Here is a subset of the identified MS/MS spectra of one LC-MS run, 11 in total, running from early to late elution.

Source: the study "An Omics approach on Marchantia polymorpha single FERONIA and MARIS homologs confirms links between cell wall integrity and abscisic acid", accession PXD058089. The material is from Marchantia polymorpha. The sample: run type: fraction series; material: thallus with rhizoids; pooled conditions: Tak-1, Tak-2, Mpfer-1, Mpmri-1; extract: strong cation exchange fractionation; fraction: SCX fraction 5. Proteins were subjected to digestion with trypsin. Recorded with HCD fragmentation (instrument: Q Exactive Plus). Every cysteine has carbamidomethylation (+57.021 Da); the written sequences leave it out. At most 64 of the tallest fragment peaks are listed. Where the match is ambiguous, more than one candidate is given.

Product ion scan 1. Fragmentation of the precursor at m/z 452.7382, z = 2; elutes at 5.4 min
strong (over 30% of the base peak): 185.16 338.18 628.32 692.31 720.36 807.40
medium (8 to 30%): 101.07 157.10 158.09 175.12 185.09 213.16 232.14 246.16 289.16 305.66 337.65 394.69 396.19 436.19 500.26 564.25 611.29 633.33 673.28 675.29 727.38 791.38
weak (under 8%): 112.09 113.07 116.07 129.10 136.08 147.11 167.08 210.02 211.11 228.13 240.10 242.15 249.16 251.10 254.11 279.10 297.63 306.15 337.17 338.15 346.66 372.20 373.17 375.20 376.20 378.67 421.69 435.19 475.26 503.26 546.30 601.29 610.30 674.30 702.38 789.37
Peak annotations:
175.12 → y1 +R
289.16 → y2 +N
436.19 → y3 +M(ox)
564.25 → y4 +Q
692.31 → y5 +Q
346.66 → y5++
791.38 → y6 +V
396.19 → y6++
213.16 → b2 +IV
158.09 → y1-NH3
372.20 → y3-CH4SO
500.26 → y4-CH4SO
628.32 → y5-CH4SO
675.29 → y5-NH3
338.15 → y5-NH3++
727.38 → y6-CH4SO
185.16 → a2
101.07 → Q immonium
112.09 → R-NH3 immonium
Top hit: IVQQM(ox)NR [almost certain]

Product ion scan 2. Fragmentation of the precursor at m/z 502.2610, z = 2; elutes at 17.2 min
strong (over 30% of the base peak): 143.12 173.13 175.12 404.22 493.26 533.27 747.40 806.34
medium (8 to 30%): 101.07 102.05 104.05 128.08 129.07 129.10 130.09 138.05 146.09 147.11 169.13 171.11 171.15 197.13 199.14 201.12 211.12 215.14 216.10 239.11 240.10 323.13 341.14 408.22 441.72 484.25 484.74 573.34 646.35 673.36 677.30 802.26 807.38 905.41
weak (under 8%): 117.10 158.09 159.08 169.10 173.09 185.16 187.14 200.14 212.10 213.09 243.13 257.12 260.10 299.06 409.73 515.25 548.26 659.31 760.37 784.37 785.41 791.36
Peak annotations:
175.12 → y1 +R
404.22 → y4 +GAT
533.27 → y5 +E
646.35 → y6 +L
747.40 → y7 +T
257.12 → b2 +QQ
158.09 → y1-NH3
515.25 → y5-H2O
239.11 → b2-H2O
240.10 → b2-NH3
341.14 → b3-NH3
101.07 → a1
493.26 → precursor-H2O++
102.05 → E immonium
Top hit: QQTLEGATR [almost certain]

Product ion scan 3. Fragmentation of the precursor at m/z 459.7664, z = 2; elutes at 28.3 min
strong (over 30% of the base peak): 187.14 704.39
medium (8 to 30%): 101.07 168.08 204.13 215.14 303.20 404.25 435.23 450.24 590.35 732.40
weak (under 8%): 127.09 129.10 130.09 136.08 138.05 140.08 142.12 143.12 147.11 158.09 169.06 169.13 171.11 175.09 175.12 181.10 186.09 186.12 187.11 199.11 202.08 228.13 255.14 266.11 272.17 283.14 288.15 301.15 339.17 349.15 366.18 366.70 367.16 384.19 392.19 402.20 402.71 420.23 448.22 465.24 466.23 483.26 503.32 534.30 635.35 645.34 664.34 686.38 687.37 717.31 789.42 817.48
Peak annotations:
147.11 → y1 +K
204.13 → y2 +G
303.20 → y3 +V
404.25 → y4 +T
503.32 → y5 +V
590.35 → y6 +S
704.39 → y7 +N
817.48 → y8 +L
215.14 → b2 +TL
129.10 → y1-H2O
130.09 → y1-NH3
186.12 → y2-H2O
187.11 → y2-NH3
686.38 → y7-H2O
687.37 → y7-NH3
187.14 → a2
202.08 → int(NS)
228.13 → int(LN)
288.15 → int(SVT)
301.15 → int(NSV)
402.20 → int(NSVT)
Top hit: TLNSVTVGK [almost certain]
Likely also present: QGPTVYPR [z=2] - y1 175.12, b2 186.09, y2 272.17, b3 283.14, b4 384.19, y3 435.23, b5 483.26, y4 534.30, y5 635.35, y6 732.40, y7 789.42

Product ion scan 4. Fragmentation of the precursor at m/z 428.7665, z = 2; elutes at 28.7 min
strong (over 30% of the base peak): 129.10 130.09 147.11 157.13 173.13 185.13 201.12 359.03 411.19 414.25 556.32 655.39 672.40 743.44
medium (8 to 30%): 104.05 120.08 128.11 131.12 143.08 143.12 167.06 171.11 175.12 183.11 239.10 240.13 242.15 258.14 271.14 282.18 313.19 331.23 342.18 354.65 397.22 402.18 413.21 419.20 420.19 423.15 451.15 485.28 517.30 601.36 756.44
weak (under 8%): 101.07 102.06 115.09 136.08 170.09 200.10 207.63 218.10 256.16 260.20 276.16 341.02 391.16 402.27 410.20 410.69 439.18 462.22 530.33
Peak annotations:
147.11 → y1 +K
260.20 → y2 +I
331.23 → y3 +A
402.27 → y4 +A
530.33 → y5 +Q
601.36 → y6 +A
672.40 → y7 +A
743.44 → y8 +A
185.13 → b2 +LA
256.16 → b3 +A
129.10 → y1-H2O
130.09 → y1-NH3
157.13 → a2
271.14 → int(AAQ)
342.18 → int(AAAQ)
101.07 → Q immonium
Top hit: LAAAQAAIK [almost certain]

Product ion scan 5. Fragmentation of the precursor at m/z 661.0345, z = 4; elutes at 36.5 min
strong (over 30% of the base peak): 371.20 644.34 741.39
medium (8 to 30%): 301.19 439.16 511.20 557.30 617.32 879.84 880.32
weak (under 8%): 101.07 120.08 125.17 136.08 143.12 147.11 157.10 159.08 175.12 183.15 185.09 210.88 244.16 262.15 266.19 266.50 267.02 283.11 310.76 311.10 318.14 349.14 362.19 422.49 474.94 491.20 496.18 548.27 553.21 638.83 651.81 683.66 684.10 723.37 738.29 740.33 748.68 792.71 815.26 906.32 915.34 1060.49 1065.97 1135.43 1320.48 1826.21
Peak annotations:
147.11 → y1 +K
244.16 → y2 +P
301.19 → y3 +G
557.30 → y7
644.34 → y8 +S
741.39 → y9 +P
371.20 → y9++
311.10 → b2 +M(ox)Y
439.16 → b3 +Q
496.18 → b4 +G
553.21 → b5 +G
738.29 → b8 +AGG
879.84 → b18++
915.34 → b19++ +A
723.37 → y9-H2O
362.19 → y9-H2O++
283.11 → a2
157.10 → int(PS-CO)
159.08 → int(TG)
185.09 → int(PS)
101.07 → Q immonium
136.08 → Y immonium
Top hit: M(ox)YQGGAGGPPTGHADDDDAAPSGAGAGPK [highly likely]

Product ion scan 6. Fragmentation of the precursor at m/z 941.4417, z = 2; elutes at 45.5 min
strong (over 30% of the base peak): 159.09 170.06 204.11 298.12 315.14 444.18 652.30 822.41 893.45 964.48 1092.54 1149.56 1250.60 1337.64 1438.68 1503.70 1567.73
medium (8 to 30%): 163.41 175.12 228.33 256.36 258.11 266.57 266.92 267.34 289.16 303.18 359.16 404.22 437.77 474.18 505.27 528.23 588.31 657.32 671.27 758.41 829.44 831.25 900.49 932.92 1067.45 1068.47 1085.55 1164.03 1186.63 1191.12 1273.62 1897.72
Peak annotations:
175.12 → y1 +R
303.18 → y2 +Q
404.22 → y3 +T
505.27 → y4 +T
652.30 → y5 +M(ox)
822.41 → y7 +GI
893.45 → y8 +A
964.48 → y9 +A
1092.54 → y10 +Q
1149.56 → y11 +G
1250.60 → y12 +T
1337.64 → y13 +S
1438.68 → y14 +T
1567.73 → y15 +E
315.14 → b2 +WQ
444.18 → b3 +E
588.31 → y5-CH4SO
758.41 → y7-CH4SO
829.44 → y8-CH4SO
900.49 → y9-CH4SO
298.12 → b2-NH3
932.92 → precursor-NH3++
258.11 → int(QE)
359.16 → int(QET)
159.09 → W immonium
Top hit: WQETSTGQAAGIM(ox)TTQR [almost certain]

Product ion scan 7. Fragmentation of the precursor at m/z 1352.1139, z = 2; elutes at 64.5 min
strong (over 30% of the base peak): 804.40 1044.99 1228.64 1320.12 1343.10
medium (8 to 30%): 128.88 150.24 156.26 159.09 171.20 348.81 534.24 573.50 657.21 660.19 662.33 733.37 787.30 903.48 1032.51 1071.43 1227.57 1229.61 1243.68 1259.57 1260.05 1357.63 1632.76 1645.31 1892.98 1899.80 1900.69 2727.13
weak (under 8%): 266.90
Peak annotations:
534.24 → y4
662.33 → y5 +K
733.37 → y6 +A
804.40 → y7 +A
903.48 → y8 +V
1032.51 → y9 +E
1228.64 → y11 +PV
1632.76 → y14 +M(ox)QE
1044.99 → y19++
1259.57 → y23++
787.30 → b8
1071.43 → b11 +QGV
1899.80 → b18
1227.57 → y23-CH4SO++
1343.10 → precursor-H2O++
159.09 → W immonium
Top hit: ANWGADGDQGVM(ox)QEPVEVAAKEEEK [highly likely]

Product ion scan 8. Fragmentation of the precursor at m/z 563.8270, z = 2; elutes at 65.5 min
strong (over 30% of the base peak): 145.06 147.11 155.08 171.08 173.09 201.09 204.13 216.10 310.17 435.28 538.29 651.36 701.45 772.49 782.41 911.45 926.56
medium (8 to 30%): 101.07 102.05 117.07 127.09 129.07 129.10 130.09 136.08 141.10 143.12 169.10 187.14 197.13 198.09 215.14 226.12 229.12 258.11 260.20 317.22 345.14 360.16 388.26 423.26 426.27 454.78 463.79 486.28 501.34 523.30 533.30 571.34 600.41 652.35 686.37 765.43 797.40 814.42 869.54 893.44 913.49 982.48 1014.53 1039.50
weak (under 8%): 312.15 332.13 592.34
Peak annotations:
147.11 → y1 +K
204.13 → y2 +G
317.22 → y3 +I
388.26 → y4 +A
501.34 → y5 +L
600.41 → y6 +V
701.45 → y7 +T
772.49 → y8 +A
869.54 → y9 +P
435.28 → y9++
926.56 → y10 +G
463.79 → y10++
201.09 → b2 +AE
258.11 → b3 +G
129.10 → y1-H2O
130.09 → y1-NH3
426.27 → y9-H2O++
454.78 → y10-H2O++
173.09 → a2
226.12 → int(GPA)
102.05 → E immonium
Top hit: AEGPATVLAIGK [almost certain]

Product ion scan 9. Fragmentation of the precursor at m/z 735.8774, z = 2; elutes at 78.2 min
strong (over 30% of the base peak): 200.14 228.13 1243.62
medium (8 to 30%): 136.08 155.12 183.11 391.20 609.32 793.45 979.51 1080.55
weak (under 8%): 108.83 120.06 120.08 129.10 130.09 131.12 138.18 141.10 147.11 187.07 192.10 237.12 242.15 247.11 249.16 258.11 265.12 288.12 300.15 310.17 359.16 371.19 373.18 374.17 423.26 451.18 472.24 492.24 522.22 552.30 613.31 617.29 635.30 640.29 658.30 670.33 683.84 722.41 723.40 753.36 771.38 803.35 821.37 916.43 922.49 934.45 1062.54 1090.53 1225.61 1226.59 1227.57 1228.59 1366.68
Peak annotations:
147.11 → y1 +K
310.17 → y2 +Y
423.26 → y3 +L
552.30 → y4 +E
609.32 → y5 +G
722.41 → y6 +L
793.45 → y7 +A
922.49 → y8 +E
979.51 → y9 +G
1080.55 → y10 +T
1243.62 → y11 +Y
228.13 → b2 +NI
391.20 → b3 +Y
492.24 → b4 +T
129.10 → y1-H2O
130.09 → y1-NH3
1062.54 → y10-H2O
1225.61 → y11-H2O
1226.59 → y11-NH3
613.31 → y11-H2O++
670.33 → y12-NH3++
373.18 → b3-H2O
374.17 → b3-NH3
200.14 → a2
187.07 → int(GE)
237.12 → int(YT-CO)
242.15 → int(ALG)
247.11 → int(YT-H2O)
258.11 → int(GEA)
265.12 → int(YT)
288.12 → int(TGE)
300.15 → int(LGE)
359.16 → int(TGEA)
371.19 → int(GEAL)
451.18 → int(YTGE)
136.08 → Y immonium
Top hit: NIYTGEALGELYK [almost certain]

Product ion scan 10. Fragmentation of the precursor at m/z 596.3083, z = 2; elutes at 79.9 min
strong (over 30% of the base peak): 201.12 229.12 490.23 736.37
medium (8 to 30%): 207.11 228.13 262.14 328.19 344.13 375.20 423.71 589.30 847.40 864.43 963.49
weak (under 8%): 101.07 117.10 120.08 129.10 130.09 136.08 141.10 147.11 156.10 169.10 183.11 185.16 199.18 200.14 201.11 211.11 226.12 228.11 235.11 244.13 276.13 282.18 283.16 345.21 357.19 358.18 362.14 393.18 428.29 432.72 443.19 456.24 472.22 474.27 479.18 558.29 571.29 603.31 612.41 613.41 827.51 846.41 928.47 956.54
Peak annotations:
147.11 → y1 +K
262.14 → y2 +D
393.18 → y3 +M
490.23 → y4 +P
589.30 → y5 +V
736.37 → y6 +F
864.43 → y7 +Q
432.72 → y7++
963.49 → y8 +V
229.12 → b2 +DI
328.19 → b3 +V
456.24 → b4 +Q
603.31 → b5 +F
129.10 → y1-H2O
130.09 → y1-NH3
244.13 → y2-H2O
472.22 → y4-H2O
571.29 → y5-H2O
847.40 → y7-NH3
423.71 → y7-H2O++
211.11 → b2-H2O
201.12 → a2
200.14 → int(VQ-CO)
228.13 → int(VQ)
276.13 → int(QF)
344.13 → int(PMD)
375.20 → int(VQF)
443.19 → int(VPMD)
101.07 → Q immonium
120.08 → F immonium
Top hit: DIVQFVPMDK [almost certain]

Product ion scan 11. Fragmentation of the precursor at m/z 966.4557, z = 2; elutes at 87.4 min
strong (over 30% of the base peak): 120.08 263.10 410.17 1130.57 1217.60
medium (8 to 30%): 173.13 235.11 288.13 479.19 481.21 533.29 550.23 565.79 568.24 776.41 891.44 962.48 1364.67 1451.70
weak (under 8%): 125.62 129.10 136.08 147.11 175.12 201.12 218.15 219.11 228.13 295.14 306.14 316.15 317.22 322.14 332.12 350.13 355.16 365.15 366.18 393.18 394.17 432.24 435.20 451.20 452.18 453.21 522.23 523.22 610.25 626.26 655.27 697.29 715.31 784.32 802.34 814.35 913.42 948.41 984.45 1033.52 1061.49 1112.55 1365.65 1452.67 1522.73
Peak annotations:
147.11 → y1 +K
218.15 → y2 +A
317.22 → y3 +V
432.24 → y4 +D
533.29 → y5 +T
776.41 → y8 +GSV
891.44 → y9 +D
962.48 → y10 +A
1033.52 → y11 +A
1130.57 → y12 +P
565.79 → y12++
1217.60 → y13 +S
1364.67 → y14 +F
1451.70 → y15 +S
1522.73 → y16 +A
263.10 → b2 +DF
410.17 → b3 +F
481.21 → b4 +A
568.24 → b5 +S
715.31 → b6 +F
802.34 → b7 +S
129.10 → y1-H2O
201.12 → y2-NH3
1112.55 → y12-H2O
550.23 → b5-H2O
697.29 → b6-H2O
784.32 → b7-H2O
235.11 → a2
453.21 → a4
219.11 → int(FA)
288.13 → int(FAS-H2O)
295.14 → int(FF)
306.14 → int(FAS)
316.15 → int(VTD)
322.14 → int(SFS)
355.16 → int(PAAD)
366.18 → int(FFA)
393.18 → int(ASFS)
120.08 → F immonium
Top hit: DFFASFSPAADGSVTDVAK [almost certain]